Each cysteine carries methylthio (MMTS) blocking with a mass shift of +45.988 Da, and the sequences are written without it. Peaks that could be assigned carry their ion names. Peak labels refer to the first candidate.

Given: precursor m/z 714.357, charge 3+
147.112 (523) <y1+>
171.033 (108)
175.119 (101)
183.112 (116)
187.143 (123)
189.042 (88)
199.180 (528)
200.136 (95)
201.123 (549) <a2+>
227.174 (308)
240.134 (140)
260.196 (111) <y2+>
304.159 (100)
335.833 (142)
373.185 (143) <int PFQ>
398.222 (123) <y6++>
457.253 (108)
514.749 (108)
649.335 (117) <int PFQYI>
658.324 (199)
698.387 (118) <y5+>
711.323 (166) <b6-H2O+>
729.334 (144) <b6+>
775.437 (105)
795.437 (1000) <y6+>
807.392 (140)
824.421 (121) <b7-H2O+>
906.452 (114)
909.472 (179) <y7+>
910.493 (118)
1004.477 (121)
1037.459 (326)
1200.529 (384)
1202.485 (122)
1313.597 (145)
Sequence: EVEKNELFENNPFQYIK, strong, 90%
Modifications: none
Formula: C98H145N23O31
Calculated mass: 2140.0477 Da
Matched intensity: 46%
Bond coverage: 6 of 16
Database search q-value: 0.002
Order taken from the database: E1-E6, L7-N10, F13-Y15

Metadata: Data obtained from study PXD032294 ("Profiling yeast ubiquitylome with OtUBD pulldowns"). The sample was obtained from Saccharomyces cerevisiae. Recorded for this sample: material: whole cell lysate, affinity pulldown eluate; medium: YPD; time: mid-exponential phase. The peptides come from proteins digested with trypsin. What were the spectra measured on? Q Exactive.